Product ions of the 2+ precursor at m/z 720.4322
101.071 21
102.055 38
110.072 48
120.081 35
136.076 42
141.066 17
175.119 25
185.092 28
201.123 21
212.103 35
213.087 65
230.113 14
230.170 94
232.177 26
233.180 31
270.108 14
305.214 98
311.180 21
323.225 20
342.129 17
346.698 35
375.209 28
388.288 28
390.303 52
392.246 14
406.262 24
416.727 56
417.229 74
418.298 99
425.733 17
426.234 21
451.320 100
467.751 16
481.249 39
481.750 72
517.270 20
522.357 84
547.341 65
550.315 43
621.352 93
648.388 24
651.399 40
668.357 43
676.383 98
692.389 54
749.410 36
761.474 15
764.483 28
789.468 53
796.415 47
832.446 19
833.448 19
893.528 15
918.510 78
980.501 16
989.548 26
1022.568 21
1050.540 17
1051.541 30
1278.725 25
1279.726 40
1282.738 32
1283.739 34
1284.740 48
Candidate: (tmtpro)-LEELEAK(tmtpro)
Certainty: 0.65
Could also be: (tmtpro)-LEEIEAK(tmtpro), probability 0.30
Mass alone cannot separate the I and L versions.
Measured neutral mass: 1438.850 Da
Assigned peaks for the leading candidate: 102.055 = immonium E; 305.214 = tag ion; 390.303 = a1; 418.298 = b1; 451.320 = y1; 522.357 = y2; 547.341 = b2; 648.388 = a3; 651.399 = y3; 676.383 = b3; 761.474 = a4; 764.483 = y4; 789.468 = b4; 893.528 = y5; 918.510 = b5; 989.548 = b6; 1022.568 = y6

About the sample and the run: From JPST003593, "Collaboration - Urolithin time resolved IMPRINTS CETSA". The sample comes from Homo sapiens. Sample details: strain: HEK293; material: cells; fraction: 8. For digestion, trypsin was used. Mass spectrometer Q Exactive, fragmentation HCD.